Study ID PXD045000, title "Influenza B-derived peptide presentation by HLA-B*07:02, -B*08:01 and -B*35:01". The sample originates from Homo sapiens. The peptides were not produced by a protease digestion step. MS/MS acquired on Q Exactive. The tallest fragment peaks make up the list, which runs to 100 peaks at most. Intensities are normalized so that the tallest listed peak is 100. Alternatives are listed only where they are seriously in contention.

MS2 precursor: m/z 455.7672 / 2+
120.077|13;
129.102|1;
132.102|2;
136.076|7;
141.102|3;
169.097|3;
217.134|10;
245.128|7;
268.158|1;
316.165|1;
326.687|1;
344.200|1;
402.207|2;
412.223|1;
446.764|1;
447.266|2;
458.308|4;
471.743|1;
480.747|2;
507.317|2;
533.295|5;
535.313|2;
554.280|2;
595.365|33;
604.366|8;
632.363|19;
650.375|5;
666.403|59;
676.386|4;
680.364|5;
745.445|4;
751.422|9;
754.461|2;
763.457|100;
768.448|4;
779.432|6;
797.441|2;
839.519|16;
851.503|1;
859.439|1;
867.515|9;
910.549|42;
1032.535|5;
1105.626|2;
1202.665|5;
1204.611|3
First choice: FPAHRAVL (high)
Modifications: none
Chemical formula: C43H67N13O9
Calculated monoisotopic mass: 909.5185 Da
Precursor mass error: +1.5 ppm
Share of listed intensity explained: 62%
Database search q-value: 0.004
Precursor neutral mass: 909.520 Da
Order not shown by the fragments: R5-A6
Fragment annotation: {"763.457": "y7+", "666.403": "y6+", "595.365": "y5+", "632.363": "internal-PAHRAV", "217.134": "a2+", "245.128": "b2+", "779.432": "b7+", "680.364": "b6+", "533.295": "internal-PAHRA", "458.308": "y4+", "169.097": "internal-PA", "141.102": "internal-PA-CO", "132.102": "y1+", "446.764": "p-H2O++", "316.165": "b3+"}